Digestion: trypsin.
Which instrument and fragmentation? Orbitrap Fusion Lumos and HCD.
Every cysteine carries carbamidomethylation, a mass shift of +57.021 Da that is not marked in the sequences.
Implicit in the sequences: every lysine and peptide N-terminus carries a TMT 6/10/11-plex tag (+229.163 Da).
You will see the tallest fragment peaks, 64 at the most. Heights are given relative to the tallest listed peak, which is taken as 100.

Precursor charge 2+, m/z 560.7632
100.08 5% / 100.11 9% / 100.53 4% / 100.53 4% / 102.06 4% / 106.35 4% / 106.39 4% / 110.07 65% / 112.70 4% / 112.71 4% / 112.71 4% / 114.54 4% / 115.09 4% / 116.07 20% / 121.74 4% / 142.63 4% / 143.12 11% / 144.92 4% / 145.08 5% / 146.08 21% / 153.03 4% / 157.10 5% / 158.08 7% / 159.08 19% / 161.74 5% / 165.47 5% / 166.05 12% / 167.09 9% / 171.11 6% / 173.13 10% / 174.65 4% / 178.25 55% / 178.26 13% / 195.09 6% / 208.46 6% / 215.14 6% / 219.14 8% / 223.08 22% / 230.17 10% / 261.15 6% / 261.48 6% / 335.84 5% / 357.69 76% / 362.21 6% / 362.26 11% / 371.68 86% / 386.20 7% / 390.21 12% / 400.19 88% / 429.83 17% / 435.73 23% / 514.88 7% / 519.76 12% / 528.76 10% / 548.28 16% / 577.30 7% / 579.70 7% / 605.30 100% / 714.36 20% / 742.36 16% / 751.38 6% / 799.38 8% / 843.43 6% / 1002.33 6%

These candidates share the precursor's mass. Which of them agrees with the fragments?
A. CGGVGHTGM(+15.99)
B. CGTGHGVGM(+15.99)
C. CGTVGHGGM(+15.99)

B (CGTGHGVGM(+15.99)). Matched b and y fragment ions: 3 for A, 9 for B and 4 for C.

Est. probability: 99%
Peaks accounted for: 166.05: y1 | 223.08: y2 | 390.21: b1 | 548.28: b3 | 605.30: b4 | 742.36: b5 | 371.68: b5++ | 799.38: b6 | 400.19: b6++ | 102.06: y1-CH4SO | 159.08: y2-CH4SO | 362.21: a1 | 577.30: a4 | 714.36: a5 | 528.76: p-CH4SO++ | 157.10: int. GV | 167.09: int. GH-CO | 195.09: int. GH | 110.07: H immonium | 230.17: cleaved tag